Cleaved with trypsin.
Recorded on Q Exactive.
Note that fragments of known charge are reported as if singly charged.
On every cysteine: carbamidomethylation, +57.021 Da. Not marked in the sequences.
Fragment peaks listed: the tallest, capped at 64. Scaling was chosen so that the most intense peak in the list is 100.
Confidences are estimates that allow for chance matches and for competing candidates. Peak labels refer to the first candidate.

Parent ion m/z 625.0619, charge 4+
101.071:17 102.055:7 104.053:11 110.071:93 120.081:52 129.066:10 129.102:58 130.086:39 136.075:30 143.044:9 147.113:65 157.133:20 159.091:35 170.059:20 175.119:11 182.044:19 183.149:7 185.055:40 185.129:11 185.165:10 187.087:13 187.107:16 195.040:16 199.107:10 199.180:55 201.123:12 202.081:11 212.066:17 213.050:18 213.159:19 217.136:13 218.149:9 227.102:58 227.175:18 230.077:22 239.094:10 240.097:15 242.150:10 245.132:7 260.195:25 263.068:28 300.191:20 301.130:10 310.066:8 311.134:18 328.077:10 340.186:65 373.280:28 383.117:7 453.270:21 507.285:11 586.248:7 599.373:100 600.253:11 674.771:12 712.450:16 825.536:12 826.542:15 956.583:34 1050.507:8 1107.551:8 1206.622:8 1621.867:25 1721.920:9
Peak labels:
y1	147.11
y2	260.20
y3	373.28
y5	599.37
y5^2+	300.19
y6	712.45
y7	825.54
y8	956.58
y13	1621.87
b2	230.08
y1-H2O	129.10
y1-NH3	130.09
b2-H2O	212.07
b2-NH3	213.05
b3-NH3	328.08
a2	202.08
int. PE-CO	199.11
int. LL-CO	199.18
int. LM-CO	217.14
int. PE	227.10
int. LL	227.18
int. LM	245.13
int. DM[+15.9949]	263.07
int. YH	301.13
int. LPE	340.19
int. LLPE	453.27
imm. E	102.06
imm. M	104.05
imm. H	110.07
imm. Y	136.08
imm. W	159.09
Call: NDDM[+15.9949]VWVHDYHLMLLPELLK, probability 85%
Theoretical neutral mass: 2496.2181 Da; Mass error: +0.1 ppm; Backbone bonds with an ion: 9 of 19; From protein: Trehalose-6-phosphate synthase (DASC09_042690, A0AAV5QR85); Position in protein: 135-154; Order not fixed by the main ion series: N1-D2, D3-V7, H8-L12, P16-E17